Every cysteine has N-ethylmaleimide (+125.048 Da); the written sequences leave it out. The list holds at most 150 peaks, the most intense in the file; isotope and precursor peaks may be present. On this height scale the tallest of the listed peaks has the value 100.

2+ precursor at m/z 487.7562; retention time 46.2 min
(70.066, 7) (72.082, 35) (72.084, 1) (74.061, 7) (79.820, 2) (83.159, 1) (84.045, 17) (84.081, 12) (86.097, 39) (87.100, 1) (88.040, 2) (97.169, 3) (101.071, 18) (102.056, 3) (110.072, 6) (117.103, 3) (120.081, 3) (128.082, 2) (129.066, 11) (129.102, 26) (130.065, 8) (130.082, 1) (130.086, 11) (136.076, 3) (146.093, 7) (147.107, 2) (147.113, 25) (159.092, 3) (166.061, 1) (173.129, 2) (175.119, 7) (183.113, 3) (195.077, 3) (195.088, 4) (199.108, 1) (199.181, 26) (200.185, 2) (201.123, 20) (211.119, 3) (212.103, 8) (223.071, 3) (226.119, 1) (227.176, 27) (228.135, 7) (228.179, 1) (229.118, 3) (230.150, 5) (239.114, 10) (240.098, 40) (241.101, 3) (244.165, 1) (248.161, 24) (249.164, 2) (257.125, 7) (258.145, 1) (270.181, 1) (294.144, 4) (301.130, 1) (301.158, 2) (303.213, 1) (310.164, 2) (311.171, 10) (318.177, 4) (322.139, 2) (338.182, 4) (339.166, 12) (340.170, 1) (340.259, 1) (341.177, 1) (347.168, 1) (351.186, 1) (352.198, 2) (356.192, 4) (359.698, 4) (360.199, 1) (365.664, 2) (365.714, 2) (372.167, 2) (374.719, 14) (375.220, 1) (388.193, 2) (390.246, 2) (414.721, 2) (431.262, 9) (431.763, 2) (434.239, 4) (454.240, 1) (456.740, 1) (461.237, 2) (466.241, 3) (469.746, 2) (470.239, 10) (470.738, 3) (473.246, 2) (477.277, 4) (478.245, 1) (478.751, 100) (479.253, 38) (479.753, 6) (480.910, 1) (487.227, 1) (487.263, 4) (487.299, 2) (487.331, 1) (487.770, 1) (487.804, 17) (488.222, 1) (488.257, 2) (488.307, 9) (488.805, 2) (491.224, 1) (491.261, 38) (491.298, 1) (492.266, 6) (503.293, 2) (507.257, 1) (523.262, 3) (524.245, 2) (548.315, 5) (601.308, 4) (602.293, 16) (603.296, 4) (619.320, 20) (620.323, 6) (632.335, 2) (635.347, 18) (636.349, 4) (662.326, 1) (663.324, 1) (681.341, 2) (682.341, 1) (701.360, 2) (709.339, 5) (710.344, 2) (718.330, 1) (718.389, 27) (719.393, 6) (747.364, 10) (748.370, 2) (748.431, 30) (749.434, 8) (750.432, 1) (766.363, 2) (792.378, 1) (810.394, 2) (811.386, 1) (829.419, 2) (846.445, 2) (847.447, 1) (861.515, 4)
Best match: QQVQGWTK - 99%
Modifications: none
Theoretical neutral mass: 973.4981 Da
Mass error: -0.3 ppm
Explained intensity: 56%
Measured neutral mass: 973.498 Da
Stretches of unproven order: none
Ions assigned: 147.113 (y1) | 248.161 (y2) | 434.239 (y3) | 491.261 (y4) | 619.320 (y5) | 310.164 (y5^2+) | 718.389 (y6) | 359.698 (y6^2+) | 846.445 (y7) | 257.125 (b2) | 356.192 (b3) | 129.102 (y1-H2O) | 130.086 (y1-NH3) | 230.150 (y2-H2O) | 473.246 (y4-H2O) | 601.308 (y5-H2O) | 602.293 (y5-NH3) | 301.158 (y5-H2O^2+) | 701.360 (y6-NH3) | 351.186 (y6-NH3^2+) | 829.419 (y7-NH3) | 414.721 (y7-H2O^2+) | 239.114 (b2-H2O) | 240.098 (b2-NH3) | 338.182 (b3-H2O) | 339.166 (b3-NH3) | 466.241 (b4-H2O) | 523.262 (b5-H2O) | 524.245 (b5-NH3) | 709.339 (b6-H2O) | 810.394 (b7-H2O) | 101.071 (a1) | 478.751 (precursor-H2O^2+) | 228.135 (int. QV) | 372.167 (int. QGW) | 72.082 (imm V) | 74.061 (imm T) | 84.045 (imm Q-NH3) | 84.081 (imm K-NH3) | 159.092 (imm W) | 241.101 (b2-NH3 13C) | 249.164 (y2 13C) | 340.170 (b3-NH3 13C) | 360.199 (y6^2+ 13C) | 479.253 (precursor-H2O^2+ 13C) | 479.753 (precursor-H2O^2+ 13C2) | 492.266 (y4 13C) | 603.296 (y5-NH3 13C) | 620.323 (y5 13C) | 710.344 (b6-H2O 13C) | 719.393 (y6 13C) | 847.447 (y7 13C)
Probably co-isolated: ILLSASSKR/2 at m/z 487.80, with 175.119 (y1) | 227.176 (b2) | 303.213 (y2) | 340.259 (b3) | 390.246 (y3) | 477.277 (y4) | 548.315 (y5) | 635.347 (y6) | 748.431 (y7) | 861.515 (y8)

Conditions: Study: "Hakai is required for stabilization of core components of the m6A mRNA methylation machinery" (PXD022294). Sample: Drosophila melanogaster. Digestion: trypsin. The peptide ions were fragmented by HCD; the mass spectrometer was Q Exactive Plus.